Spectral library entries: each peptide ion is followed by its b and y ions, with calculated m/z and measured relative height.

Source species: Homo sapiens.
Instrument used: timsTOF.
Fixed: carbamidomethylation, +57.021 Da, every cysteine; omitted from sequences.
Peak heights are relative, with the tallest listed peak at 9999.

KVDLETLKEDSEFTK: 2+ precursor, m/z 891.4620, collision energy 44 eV
395.229,9999 [y3]
799.456,9853 [b7]
855.373,8695 [y7]
1258.652,6523 [b11]
611.304,6376 [y5]
1197.600,5361 [y10]
585.324,5219 [b5]

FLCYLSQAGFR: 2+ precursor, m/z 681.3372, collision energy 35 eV
665.337,9999 [y6]
941.484,3606 [y8]
1101.515,2998 [y9]
778.421,2347 [y7]
421.190,2201 [b3]
578.305,2180 [y5]
261.160,2096 [b2]
584.254,1992 [b4]
450.246,1719 [y4]
379.209,1551 [y3]
697.338,1111 [b5]
1214.599,1027 [y10]

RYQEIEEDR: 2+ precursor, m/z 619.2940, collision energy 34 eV
690.357,9999 [b5]
790.358,9540 [y6]
290.146,9311 [y2]
948.442,7699 [b7]
320.172,7240 [b2]
577.273,7011 [b4]
419.188,6205 [y3]
819.400,6093 [b6]
661.315,2644 [y5]
1081.480,2529 [y8]

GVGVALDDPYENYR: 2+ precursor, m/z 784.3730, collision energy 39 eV
841.384,9999 [y6]
452.225,5253 [y3]
313.187,4709 [b4]
1071.438,4528 [y8]
384.224,4094 [b5]
214.119,4057 [b3]
497.308,3950 [b6]
1255.559,3586 [y10]
1184.522,3549 [y9]
1116.521,2861 [b11]
744.331,2463 [y5]
581.268,2355 [y4]
338.182,2210 [y2]
956.411,1811 [y7]
612.335,1703 [b7]
727.362,1340 [b8]
824.415,1014 [b9]
1411.649,1014 [y12]

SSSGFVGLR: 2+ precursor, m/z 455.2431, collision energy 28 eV
591.361,9999 [y5]
648.383,6474 [y6]
735.415,4104 [y7]
444.293,3296 [y4]
345.224,2658 [y3]
822.447,1329 [y8]

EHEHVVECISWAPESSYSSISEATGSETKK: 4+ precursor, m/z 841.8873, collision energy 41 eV
510.714,9999 [b8^2]
567.256,8734 [b9^2]
1020.420,8734 [b8]
944.445,7895 [y18^2]
366.177,7685 [b6^2]
275.208,7367 [y2]
610.772,6630 [b10^2]
649.352,6630 [y6]
750.399,6528 [y7]
592.330,6103 [y5]
979.963,5790 [y19^2]
533.210,5473 [b4]
1133.504,5053 [b9]
739.330,4841 [b12^2]
860.390,4736 [b7]
821.436,4526 [y8]
632.279,4421 [b5]
852.378,4106 [b14^2]
731.347,3894 [b6]
1037.511,3894 [y10]
1220.536,3894 [b10]
950.479,3369 [y9]
1317.597,2842 [y24^2]